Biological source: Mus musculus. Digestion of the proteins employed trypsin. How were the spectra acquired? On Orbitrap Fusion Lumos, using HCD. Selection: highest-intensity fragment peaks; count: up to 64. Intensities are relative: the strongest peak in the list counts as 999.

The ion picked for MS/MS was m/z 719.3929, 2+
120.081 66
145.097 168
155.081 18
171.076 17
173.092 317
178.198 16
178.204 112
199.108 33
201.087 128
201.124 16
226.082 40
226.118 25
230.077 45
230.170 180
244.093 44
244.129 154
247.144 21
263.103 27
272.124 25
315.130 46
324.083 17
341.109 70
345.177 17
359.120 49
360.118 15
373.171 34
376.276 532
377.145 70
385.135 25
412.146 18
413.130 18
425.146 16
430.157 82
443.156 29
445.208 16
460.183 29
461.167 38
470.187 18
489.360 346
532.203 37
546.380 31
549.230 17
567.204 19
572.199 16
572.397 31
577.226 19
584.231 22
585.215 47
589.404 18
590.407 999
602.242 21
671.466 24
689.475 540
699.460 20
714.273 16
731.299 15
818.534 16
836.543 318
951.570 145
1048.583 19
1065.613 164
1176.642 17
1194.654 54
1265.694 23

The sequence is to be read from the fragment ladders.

The neutral mass calculated from the precursor m/z 719.3929 and charge 2+ is 1436.771 Da.

The y series is read from the C-terminus and starts from water plus a proton (19.018):
y1 376.276: +357.258 = K(+229.16)
y2 489.360: +113.084 = L/I
y3 590.407: +101.047 = T
y4 689.475: +99.068 = V
y5 836.543: +147.068 = F
y6 951.570: +115.027 = D
y7 1065.613: +114.043 = N
y8 1194.654: +129.041 = E
y9 1265.694: +71.040 = A
The last y ion falls 172.08 short of MH+, which corresponds to a gap (could be A + T, in either order)

Take a proton (1.007) as the start and read the b series from the N-terminus:
b2 173.092: +172.085 = a gap (could be A + T, in either order)
b3 244.129: +71.037 = A
b4 373.171: +129.042 = E
b6 602.242: +229.071 = a gap (could be D + N, in either order)

These steps get as far as (172.085 Da)AENDFVTLK[+229.1629], leaving the gaps open. Any L could be I.

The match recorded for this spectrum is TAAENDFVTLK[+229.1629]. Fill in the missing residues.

- TA: calculated 172.085, observed 172.085
The whole peptide comes to 1436.771 Da, against 1436.771 measured.

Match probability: 99%
Assigned peaks: 590.407 is y3, 689.475 is y4, 376.276 is y1, 489.360 is y2, 836.543 is y5, 173.092 is b2, 230.170 is cleaved tag, 145.097 is a2, 1065.613 is y7, 244.129 is b3, 951.570 is y6, 201.087 is int. AE, 430.157 is int. AEND, 341.109 is int. END-H2O, 377.145 is int. NDF, 120.081 is imm F, 1194.654 is y8, 359.120 is int. END, 585.215 is b6-NH3, 315.130 is int. AEN, 230.077 is int. ND, 244.093 is int. EN, 226.082 is int. EN-H2O, 373.171 is b4, 572.397 is y3-H2O, 263.103 is int. DF, 272.124 is int. AAE, 226.118 is b3-H2O, 671.466 is y4-H2O, 1265.694 is y9, 584.231 is b6-H2O, 602.242 is b6, 247.144 is int. FV, 1048.583 is y7-NH3, 470.187 is b5-NH3, 155.081 is b2-H2O, 1176.642 is y8-H2O, 345.177 is a4, 201.124 is int. VT, 818.534 is y5-H2O, 731.299 is b7-H2O